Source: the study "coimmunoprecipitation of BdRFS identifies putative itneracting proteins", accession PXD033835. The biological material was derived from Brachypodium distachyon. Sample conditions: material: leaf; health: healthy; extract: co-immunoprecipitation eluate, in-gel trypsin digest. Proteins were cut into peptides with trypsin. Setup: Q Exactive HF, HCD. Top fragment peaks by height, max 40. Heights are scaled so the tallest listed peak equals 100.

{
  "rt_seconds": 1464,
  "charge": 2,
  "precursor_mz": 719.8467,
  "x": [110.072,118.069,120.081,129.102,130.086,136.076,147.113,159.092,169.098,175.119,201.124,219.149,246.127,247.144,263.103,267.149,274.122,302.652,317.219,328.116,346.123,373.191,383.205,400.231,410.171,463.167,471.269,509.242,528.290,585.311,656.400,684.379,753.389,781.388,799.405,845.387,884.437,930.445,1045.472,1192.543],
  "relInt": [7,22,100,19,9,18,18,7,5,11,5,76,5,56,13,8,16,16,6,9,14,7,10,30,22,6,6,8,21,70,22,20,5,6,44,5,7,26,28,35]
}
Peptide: VFFDMS[+27.9949]VGGAPAGR (prob. 90%)
Modifications: formylation on S6
Elemental formula: C64H95N17O19S
Error: +5.4 ppm
Cleavages seen: 10 of 13
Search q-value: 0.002
Protein match: Peptidyl-prolyl cis-trans isomerase (LOC100844579, I1HWJ6)
Location: 6-19
Identified fragments: 175.119 [y1] | 400.231 [y4] | 471.269 [y5] | 528.290 [y6] | 585.311 [y7] | 684.379 [y8] | 799.405 [y9] | 930.445 [y10] | 1045.472 [y11] | 1192.543 [y12] | 247.144 [b2] | 509.242 [b4] | 383.205 [y4-NH3] | 781.388 [y9-H2O] | 219.149 [a2] | 169.098 [int(AP)] | 263.103 [int(FD)] | 410.171 [int(FFD)] | 120.081 [immonium F]